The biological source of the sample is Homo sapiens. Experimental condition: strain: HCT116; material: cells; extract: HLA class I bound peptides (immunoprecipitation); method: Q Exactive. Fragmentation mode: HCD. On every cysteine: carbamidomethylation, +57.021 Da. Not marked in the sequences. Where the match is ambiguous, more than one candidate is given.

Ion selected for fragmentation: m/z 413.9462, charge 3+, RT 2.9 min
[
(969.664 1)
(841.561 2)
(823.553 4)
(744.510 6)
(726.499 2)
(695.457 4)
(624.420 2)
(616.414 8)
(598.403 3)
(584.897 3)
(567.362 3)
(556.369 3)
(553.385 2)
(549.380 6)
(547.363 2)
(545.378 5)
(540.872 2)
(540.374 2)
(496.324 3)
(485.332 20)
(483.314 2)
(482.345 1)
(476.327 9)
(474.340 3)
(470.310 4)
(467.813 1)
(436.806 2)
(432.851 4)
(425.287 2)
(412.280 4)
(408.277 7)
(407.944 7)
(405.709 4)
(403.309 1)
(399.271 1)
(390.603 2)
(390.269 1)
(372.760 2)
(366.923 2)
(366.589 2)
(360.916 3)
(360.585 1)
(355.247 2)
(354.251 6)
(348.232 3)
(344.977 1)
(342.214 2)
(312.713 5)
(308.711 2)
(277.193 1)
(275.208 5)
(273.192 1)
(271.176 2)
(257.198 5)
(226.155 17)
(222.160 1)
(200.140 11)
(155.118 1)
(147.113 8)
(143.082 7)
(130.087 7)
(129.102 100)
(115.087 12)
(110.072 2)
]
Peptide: AAKPKKAAAKKK (confidence 0.99)
Mods: none
Chemical formula: C56H106N18O13
Share of listed intensity explained: 75%
Cleavages seen: 10 of 11
Protein: Histone H1.4 (H1-4, P10412)
Taxon: Homo sapiens
Stretches of unproven order: A9-K10
Interpreted peaks:
[
(969.664 1) <y(9)+>
(841.561 2) <?>
(823.553 4) <?>
(744.510 6) <y(7)+>
(726.499 2) <?>
(695.457 4) <b(7)+>
(624.420 2) <b(6)+>
(616.414 8) <y(6)+>
(598.403 3) <?>
(584.897 3) <y(11)++>
(567.362 3) <internal PKKAAA>
(556.369 3) <?>
(553.385 2) <?>
(549.380 6) <y(10)++>
(547.363 2) <b(11)++>
(545.378 5) <y(5)+>
(540.872 2) <y(10)-NH3++>
(540.374 2) <?>
(496.324 3) <b(5)+>
(485.332 20) <y(9)++>
(483.314 2) <b(10)++>
(482.345 1) <internal KPKK>
(476.327 9) <?>
(474.340 3) <y(4)+>
(470.310 4) <?>
(467.813 1) <?>
(436.806 2) <y(8)++>
(432.851 4) <?>
(425.287 2) <internal AKPK>
(412.280 4) <?>
(408.277 7) <parent-H2O+++ isotope>
(407.944 7) <parent-H2O+++>
(405.709 4) <?>
(403.309 1) <?>
(399.271 1) <internal KKAA>
(390.603 2) <y(11)+++ isotope>
(390.269 1) <y(11)+++>
(372.760 2) <y(7)++>
(366.923 2) <y(10)+++ isotope>
(366.589 2) <y(10)+++>
(360.916 3) <?>
(360.585 1) <?>
(355.247 2) <?>
(354.251 6) <internal KPK>
(348.232 3) <b(7)++>
(344.977 1) <?>
(342.214 2) <internal KAAA>
(312.713 5) <b(6)++>
(308.711 2) <y(6)++>
(277.193 1) <?>
(275.208 5) <y(2)+>
(273.192 1) <y(5)++>
(271.176 2) <b(3)+>
(257.198 5) <y(2)-H2O+>
(226.155 17) <?>
(222.160 1) <?>
(200.140 11) <?>
(155.118 1) <?>
(147.113 8) <y(1)+>
(143.082 7) <b(2)+>
(130.087 7) <y(1)-NH3+>
(129.102 100) <y(1)-H2O+>
(115.087 12) <a(2)+>
(110.072 2) <?>
]